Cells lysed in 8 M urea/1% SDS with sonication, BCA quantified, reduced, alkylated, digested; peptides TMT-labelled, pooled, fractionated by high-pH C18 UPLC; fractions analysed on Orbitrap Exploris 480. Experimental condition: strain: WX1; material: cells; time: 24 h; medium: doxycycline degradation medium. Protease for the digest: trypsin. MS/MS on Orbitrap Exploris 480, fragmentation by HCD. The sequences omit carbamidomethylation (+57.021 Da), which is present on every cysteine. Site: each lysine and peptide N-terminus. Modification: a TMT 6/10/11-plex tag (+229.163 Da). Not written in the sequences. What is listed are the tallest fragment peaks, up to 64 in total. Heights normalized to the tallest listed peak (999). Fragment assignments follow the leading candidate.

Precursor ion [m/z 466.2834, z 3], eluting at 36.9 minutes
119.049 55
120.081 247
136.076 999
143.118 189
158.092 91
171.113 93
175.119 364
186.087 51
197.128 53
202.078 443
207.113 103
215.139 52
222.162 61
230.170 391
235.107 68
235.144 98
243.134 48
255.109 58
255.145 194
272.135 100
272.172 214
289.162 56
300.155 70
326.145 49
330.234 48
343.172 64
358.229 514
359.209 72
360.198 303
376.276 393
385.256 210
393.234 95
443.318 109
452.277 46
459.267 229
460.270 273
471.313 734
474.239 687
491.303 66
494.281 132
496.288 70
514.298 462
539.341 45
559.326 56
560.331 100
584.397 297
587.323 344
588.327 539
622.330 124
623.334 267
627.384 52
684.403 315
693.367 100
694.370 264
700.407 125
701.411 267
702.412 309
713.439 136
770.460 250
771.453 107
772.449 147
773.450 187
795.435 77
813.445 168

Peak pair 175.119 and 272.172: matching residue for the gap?
The match is proline (P): gap 97.053, residue mass 97.053.

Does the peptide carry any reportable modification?
No, none.

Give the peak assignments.
y1 +R 175.12; y2 +P 272.17; y3 +I 385.26; y4 +E 514.30; y5 +I 627.38; y6 +G 684.40; y7 +E 813.45; b1 +Q 358.23; b2 +I 471.31; b3 +L 584.40; b4 +E 713.44; b5 +G 770.46; y1-NH3 158.09; y2-NH3 255.15; y4-H2O 496.29; y7-H2O 795.44; a1 330.23; a2 443.32; internal LEG 300.16; tag ion 230.17

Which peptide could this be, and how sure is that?
QILEGIEIPR (very high, 99%)
Further peaks fit a co-eluting peptide: EDILAYVANR [z=3] - y2 289.16; y3 360.20; y4 459.27; b2 474.24; b3 587.32; y5 622.33; y6 693.37; b4 700.41